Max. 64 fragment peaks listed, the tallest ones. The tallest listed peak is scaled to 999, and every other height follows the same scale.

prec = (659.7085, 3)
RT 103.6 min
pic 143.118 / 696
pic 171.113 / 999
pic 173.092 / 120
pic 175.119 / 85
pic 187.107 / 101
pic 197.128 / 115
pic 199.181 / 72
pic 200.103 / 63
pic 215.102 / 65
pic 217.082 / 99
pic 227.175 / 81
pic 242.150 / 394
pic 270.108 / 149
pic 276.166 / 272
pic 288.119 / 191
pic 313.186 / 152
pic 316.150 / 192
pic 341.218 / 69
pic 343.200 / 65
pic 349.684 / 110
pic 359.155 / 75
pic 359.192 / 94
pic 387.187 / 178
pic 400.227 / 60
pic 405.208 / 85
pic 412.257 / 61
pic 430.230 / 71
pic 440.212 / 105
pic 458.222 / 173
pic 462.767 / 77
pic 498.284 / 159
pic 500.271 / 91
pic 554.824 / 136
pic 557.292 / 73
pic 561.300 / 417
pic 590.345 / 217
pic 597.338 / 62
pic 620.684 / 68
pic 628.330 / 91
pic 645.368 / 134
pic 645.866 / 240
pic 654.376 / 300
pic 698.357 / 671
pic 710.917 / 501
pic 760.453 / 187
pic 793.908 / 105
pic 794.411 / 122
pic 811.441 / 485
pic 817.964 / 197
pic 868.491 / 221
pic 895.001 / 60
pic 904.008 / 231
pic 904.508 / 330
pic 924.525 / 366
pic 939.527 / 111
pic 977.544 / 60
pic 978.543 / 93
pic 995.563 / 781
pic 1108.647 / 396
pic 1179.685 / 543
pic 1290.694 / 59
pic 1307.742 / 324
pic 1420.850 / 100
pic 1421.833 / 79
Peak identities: 175.119 [y1], 276.166 [y2], 405.208 [y3], 561.300 [y5], 698.357 [y6], 349.684 [y6(2+)], 811.441 [y7], 924.525 [y8], 462.767 [y8(2+)], 995.563 [y9], 498.284 [y9(2+)], 1108.647 [y10], 554.824 [y10(2+)], 1179.685 [y11], 590.345 [y11(2+)], 1307.742 [y12], 654.376 [y12(2+)], 710.917 [y13(2+)], 760.453 [y14(2+)], 817.964 [y15(2+)], 868.491 [y16(2+)], 904.008 [y17(2+)], 939.527 [y18(2+)], 171.113 [b2], 242.150 [b3], 343.200 [b4], 458.222 [b5], 557.292 [b6], 794.411 [y7-NH3], 977.544 [y9-H2O], 978.543 [y9-NH3], 645.368 [y12-H2O(2+)], 645.866 [y12-NH3(2+)], 895.001 [y17-H2O(2+)], 440.212 [b5-H2O], 143.118 [a2], 430.230 [a5], 173.092 [internal AT], 187.107 [internal DV-CO], 199.181 [internal LL-CO], 200.103 [internal QA], 215.102 [internal DV], 217.082 [internal TD], 227.175 [internal LL], 270.108 [internal ATD-H2O], 288.119 [internal ATD], 313.186 [internal LQA], 316.150 [internal TDV], 341.218 [internal VLQ], 359.155 [internal AATD], 387.187 [internal ATDV], 412.257 [internal VLQA], 904.508 [y17(2+)+i]
Call: VAATDVLQAIALLHGVETR
P(correct): 99%
PTMs: none | Calculated mass: 1976.1055 Da | Intensity explained: 93% | Stretches of unproven order: G15-V16

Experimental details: In terms of species, the sample is from Paracoccus denitrificans SD1. Conditions of this sample: material: cells. The digestion used trypsin. The mass spectrometer used was Orbitrap Exploris 480, with HCD as the fragmentation method.